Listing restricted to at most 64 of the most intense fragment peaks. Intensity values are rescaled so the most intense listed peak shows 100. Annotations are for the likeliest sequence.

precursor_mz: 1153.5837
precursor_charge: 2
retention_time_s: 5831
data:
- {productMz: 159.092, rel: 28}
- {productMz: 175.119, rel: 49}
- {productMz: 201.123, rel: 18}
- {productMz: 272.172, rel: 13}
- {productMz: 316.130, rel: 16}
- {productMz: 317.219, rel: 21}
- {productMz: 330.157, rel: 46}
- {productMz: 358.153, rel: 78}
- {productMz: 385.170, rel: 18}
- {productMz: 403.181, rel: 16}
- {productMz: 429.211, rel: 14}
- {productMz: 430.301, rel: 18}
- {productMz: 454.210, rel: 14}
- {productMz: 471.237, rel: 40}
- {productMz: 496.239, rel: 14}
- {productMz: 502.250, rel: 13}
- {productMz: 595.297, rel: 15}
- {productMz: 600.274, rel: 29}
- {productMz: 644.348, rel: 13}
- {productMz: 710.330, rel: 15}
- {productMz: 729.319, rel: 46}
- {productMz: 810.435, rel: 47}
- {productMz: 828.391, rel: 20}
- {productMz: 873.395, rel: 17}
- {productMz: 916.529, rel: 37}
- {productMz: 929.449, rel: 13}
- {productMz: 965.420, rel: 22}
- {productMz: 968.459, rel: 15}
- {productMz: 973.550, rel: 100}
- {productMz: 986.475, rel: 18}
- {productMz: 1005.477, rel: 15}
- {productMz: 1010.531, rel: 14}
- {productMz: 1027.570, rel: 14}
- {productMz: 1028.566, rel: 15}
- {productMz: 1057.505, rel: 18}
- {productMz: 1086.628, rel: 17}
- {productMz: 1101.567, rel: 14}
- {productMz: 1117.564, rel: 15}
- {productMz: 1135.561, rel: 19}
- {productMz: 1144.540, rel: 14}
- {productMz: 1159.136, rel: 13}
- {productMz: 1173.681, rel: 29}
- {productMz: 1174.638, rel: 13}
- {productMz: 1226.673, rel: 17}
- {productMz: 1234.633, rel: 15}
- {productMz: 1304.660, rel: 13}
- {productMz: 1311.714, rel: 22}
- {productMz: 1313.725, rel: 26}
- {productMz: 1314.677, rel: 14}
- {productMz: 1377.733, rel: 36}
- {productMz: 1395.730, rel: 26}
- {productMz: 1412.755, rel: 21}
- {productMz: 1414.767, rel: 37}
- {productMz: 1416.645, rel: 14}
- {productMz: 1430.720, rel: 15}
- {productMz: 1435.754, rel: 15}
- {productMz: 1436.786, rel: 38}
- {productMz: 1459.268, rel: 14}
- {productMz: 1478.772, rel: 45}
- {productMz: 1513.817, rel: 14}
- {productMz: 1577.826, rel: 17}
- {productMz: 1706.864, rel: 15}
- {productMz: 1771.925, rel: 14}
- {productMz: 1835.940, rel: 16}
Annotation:
973.550	y9+
358.153	b2+
330.157	a2+
729.319	b5+
1478.772	y14+
471.237	b3+
916.529	y8+
1414.767	y14-CH4SO+
1377.733	y13+
1173.681	y11+
600.274	b4+
159.092	Imm-W
1313.725	y13-CH4SO+
317.219	y3+
828.391	b6+
986.475	b8+
201.123	internal VT
430.301	y4+
1577.826	y15+
1086.628	y10+
1835.940	y17+
968.459	b8-H2O+
1706.864	y16+
429.211	internal WIE
1771.925	y17-CH4SO+
454.210	b3-NH3+
929.449	b7+
Top hit: (+57.02)-NWIEEVTGM(+15.99)SIGPNFQLGLK [70%]
Neutral mass: 2305.153 Da

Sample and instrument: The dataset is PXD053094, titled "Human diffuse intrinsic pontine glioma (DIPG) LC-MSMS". Sample from Homo sapiens. Conditions of this sample: material: anti-Flag immunoprecipitate from whole-cell lysate; extract: Flag affinity pull-down, SDS-PAGE gel bands. The protein sample was treated with trypsin for digestion. Recorded with HCD fragmentation (instrument: Q Exactive HF).